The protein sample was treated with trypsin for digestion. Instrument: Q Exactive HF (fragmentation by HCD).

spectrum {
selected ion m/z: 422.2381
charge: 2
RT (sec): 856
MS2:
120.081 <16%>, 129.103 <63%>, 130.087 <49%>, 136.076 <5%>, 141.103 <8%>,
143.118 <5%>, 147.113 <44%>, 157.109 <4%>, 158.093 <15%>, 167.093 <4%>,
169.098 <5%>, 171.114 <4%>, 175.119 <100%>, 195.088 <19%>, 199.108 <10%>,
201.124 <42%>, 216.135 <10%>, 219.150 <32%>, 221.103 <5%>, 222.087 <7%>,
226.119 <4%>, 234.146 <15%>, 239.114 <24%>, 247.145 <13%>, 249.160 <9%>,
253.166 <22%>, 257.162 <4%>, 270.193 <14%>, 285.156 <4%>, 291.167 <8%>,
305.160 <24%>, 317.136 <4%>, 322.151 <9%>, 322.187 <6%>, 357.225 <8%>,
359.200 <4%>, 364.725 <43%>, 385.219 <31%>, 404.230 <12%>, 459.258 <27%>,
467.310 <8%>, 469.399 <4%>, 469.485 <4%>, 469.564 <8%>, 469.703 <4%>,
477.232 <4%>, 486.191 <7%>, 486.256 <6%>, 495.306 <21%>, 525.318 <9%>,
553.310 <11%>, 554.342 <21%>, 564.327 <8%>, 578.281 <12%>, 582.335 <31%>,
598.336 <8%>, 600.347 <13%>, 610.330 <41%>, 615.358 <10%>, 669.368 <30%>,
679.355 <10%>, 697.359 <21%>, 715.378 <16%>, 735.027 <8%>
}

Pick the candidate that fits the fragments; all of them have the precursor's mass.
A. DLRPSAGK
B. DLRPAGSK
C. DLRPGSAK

Selected: B, DLRPAGSK.

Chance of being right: 0.99
Annotated peaks: y1-H2O = 129.103; y1-NH3 = 130.087; y1 = 147.113; a2 = 201.124; y2-H2O = 216.135; int PAG = 226.119; y2 = 234.146; y3 = 291.167; a3 = 357.225; y7^2+ = 364.725; b3 = 385.219; y5 = 459.258; a5 = 525.318; b5 = 553.310; a6 = 582.335; y6-NH3 = 598.336; b6 = 610.330; y6 = 615.358; a7 = 669.368; b7-H2O = 679.355; b7 = 697.359